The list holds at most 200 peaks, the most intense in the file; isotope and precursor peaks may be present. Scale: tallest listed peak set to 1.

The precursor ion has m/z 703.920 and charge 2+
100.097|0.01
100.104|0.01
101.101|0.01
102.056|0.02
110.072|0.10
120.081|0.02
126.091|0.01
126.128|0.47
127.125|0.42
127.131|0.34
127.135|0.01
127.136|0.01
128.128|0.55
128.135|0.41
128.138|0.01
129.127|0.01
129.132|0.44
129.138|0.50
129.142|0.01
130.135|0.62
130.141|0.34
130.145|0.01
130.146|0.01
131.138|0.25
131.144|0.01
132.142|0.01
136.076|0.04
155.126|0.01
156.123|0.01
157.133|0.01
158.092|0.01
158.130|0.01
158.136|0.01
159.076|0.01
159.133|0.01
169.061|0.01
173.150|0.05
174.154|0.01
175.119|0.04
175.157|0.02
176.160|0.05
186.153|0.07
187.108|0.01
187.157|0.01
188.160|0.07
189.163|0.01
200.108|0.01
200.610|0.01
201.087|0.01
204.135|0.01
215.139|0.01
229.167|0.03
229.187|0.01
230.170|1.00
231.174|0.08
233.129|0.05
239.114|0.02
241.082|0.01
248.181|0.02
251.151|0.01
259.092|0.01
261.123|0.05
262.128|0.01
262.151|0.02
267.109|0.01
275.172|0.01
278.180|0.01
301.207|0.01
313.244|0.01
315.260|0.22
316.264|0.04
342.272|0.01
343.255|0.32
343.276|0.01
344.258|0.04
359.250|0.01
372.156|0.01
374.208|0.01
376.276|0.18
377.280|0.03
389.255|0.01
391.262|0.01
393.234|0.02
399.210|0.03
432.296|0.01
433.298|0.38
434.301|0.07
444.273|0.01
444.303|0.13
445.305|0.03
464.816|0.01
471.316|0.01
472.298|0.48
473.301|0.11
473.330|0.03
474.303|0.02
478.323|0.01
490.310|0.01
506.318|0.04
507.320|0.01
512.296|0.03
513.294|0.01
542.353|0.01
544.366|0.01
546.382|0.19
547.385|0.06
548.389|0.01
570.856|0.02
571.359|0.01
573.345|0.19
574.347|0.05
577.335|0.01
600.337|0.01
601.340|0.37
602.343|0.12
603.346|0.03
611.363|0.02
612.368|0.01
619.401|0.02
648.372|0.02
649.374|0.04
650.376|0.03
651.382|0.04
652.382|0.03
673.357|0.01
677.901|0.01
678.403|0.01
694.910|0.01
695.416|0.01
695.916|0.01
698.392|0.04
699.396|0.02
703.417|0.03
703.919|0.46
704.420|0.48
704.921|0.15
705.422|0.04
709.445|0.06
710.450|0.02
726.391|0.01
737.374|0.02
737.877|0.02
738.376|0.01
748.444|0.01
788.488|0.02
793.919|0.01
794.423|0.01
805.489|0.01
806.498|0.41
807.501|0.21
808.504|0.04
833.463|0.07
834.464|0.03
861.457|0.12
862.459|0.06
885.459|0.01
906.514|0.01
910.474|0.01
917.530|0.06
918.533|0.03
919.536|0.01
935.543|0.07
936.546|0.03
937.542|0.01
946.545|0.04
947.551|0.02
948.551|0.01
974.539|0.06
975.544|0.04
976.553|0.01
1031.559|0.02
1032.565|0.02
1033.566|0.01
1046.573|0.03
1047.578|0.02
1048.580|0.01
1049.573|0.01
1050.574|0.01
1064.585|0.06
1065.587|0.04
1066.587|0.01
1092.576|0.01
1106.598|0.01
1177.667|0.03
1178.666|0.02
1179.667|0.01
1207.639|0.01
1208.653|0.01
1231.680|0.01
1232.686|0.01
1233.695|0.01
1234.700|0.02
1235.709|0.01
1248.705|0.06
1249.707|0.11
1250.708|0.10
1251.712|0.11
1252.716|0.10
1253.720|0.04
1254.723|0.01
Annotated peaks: imm(E) (102.056); reporter ion (126.128); reporter ion (127.125); reporter ion (127.131); reporter ion (127.135); reporter ion (127.136); reporter ion (128.128); reporter ion (128.135); reporter ion (128.138); reporter ion (129.127); reporter ion (129.132); reporter ion (129.138); reporter ion (129.142); reporter ion (130.135); reporter ion (130.141); reporter ion (130.145); reporter ion (130.146); reporter ion (131.138); reporter ion (131.144); reporter ion M+1 (132.142); imm(Y) (136.076); cleaved tag (230.170); cleaved tag M+1 (231.174); internal-PY-CO (233.129); internal-EE-H2O (241.082); internal-EE (259.092); internal-PY (261.123); internal-PY M+1 (262.128); a1 (315.260); a1 M+1 (316.264); b1 (343.255); b1 M+1 (344.258); y1-NH3 (359.250); internal-PYL (374.208); y1 (376.276); y1 M+1 (377.280); y2 (433.298); y2 M+1 (434.301); a2 (444.303); a2 M+1 (445.305); b2 (472.298); b2 M+1 (473.301); b2 M+2 (474.303); y3 (546.382); y3 M+1 (547.385); y3 M+2 (548.389); a3 (573.345); a3 M+1 (574.347); b3 (601.340); b3 M+1 (602.343); b3 M+2 (603.346); precursor-H2O²⁺ (694.910); precursor-H2O²⁺ M+1 (695.416); precursor-H2O²⁺ M+2 (695.916); b4 (698.392); b4 M+1 (699.396); precursor²⁺ (703.919); precursor²⁺ M+1 (704.420); precursor²⁺ M+2 (704.921); precursor²⁺ M+3 (705.422); y4 (709.445); y4 M+1 (710.450); y5 (806.498); y5 M+1 (807.501); y5 M+2 (808.504); a5 (833.463); a5 M+1 (834.464); b5 (861.457); b5 M+1 (862.459); y6-H2O (917.530); y6-H2O M+1 (918.533); y6-H2O M+2 (919.536); y6 (935.543); y6 M+1 (936.546); y6 M+2 (937.542); a6 (946.545); a6 M+1 (947.551); a6 M+2 (948.551); b6 (974.539); b6 M+1 (975.544); b6 M+2 (976.553); b7 (1031.559); b7 M+1 (1032.565); b7 M+2 (1033.566); y7-H2O (1046.573); y7-H2O M+1 (1047.578); y7-H2O M+2 (1048.580); y7 (1064.585); y7 M+1 (1065.587); y7 M+2 (1066.587)
Best match: (tmt)-LEEPYLGK(tmt) [secure]
Modified residues: a TMT 6/10/11-plex tag on the N-terminus and a TMT 6/10/11-plex tag on K8
Precursor neutral mass: 1405.825 Da
Order not shown by the fragments: none

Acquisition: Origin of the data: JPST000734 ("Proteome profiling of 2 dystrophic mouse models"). The origin of the sample is Mus musculus. Conditions of this sample: strain: C57BL/6 background; material: tibialis anterior muscle; health: mixed: healthy and Duchenne muscular dystrophy models; time: 16 weeks of age; multiplexed genotypes: wild type, mdx, mdx52 (3 mice each); fraction: IEF fraction 50. Digestion protease: trypsin. For these measurements the instrument was Q Exactive and fragmentation was done by HCD.